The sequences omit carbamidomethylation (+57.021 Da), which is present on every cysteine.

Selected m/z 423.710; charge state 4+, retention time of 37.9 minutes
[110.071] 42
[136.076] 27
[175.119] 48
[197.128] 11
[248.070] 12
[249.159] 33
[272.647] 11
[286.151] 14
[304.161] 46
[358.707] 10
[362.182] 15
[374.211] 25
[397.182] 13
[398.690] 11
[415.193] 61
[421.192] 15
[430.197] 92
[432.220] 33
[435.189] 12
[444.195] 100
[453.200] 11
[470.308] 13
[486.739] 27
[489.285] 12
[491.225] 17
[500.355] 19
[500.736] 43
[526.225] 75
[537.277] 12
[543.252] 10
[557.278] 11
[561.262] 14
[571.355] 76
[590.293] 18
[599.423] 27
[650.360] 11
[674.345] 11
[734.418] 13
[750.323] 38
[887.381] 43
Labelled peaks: 175.119 (y1+ +R); 304.161 (y2+ +E); 432.220 (y3+ +Q); 561.262 (y4+ +E); 674.345 (y5+ +L); 362.182 (y8+++ +CHL); 453.200 (b7++); 286.151 (y2-H2O+); 415.193 (y3-NH3+); 543.252 (y4-H2O+); 491.225 (b4-H2O+); 590.293 (b5-H2O+); 750.323 (b6-H2O+); 887.381 (b7-H2O+); 444.195 (b7-H2O++); 500.736 (b8-H2O++); 557.278 (b9-H2O++); 110.071 (imm. H)
Candidates:
  ELHEVCHLLEQER (99%)
Molecular formula: C71H114N22O24S
Intensity explained: 51%
Bond coverage: 7 of 12
Protein match: Rab GTPase-binding effector protein 1 (RABEP1, Q15276)
Position in protein: 258-270
Protein's organism: Homo sapiens
Neutral mass: 1690.811 Da

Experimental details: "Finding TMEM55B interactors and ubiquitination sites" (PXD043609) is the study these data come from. Organism: Homo sapiens. Recorded for this sample: strain: U2OS; material: cells; genotype: overexpression of TMEM55B-GFP; extract: GFP immunoprecipitation, gel bands. The protease here was trypsin. Spectra were acquired by HCD fragmentation; the instrument was Orbitrap Fusion Lumos.